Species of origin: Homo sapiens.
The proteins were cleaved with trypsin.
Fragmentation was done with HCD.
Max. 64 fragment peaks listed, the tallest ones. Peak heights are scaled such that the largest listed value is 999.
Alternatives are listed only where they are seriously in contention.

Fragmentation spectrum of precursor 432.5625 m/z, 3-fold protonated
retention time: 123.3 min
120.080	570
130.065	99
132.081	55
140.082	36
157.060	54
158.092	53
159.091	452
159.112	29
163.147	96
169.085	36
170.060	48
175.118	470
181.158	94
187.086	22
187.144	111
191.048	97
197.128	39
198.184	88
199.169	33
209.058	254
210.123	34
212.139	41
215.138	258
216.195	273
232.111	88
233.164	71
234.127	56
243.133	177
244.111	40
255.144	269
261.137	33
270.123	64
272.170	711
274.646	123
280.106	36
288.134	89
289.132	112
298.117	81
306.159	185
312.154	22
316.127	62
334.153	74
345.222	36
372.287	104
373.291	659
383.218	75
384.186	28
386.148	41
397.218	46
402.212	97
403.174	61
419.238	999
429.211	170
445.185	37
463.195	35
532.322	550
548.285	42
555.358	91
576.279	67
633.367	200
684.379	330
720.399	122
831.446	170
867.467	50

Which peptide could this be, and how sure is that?
LEWFSTLFPR (99%)

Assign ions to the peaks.
ion	m/z
y3	419.238
y2	272.170
imm(F)	120.080
y4	532.322
y1	175.118
imm(W)	159.091
y2-NH3	255.144
a2	215.138
y5	633.367
internal-WF-CO	306.159
b2	243.133
b3	429.211
y6	720.399
y3-NH3	402.212
internal-EW-CO	288.134
internal-EW-H2O	298.117
internal-WF	334.153
b4	576.279
internal-EW	316.127
y1-NH3	158.092
y7	867.467
a4	548.285
internal-EWF-H2O	445.185
internal-EWF	463.195
y3^2	210.123

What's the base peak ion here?
m/z 419.238 is labelled y3, which refers to the last 3 residues (FPR), charge 1+.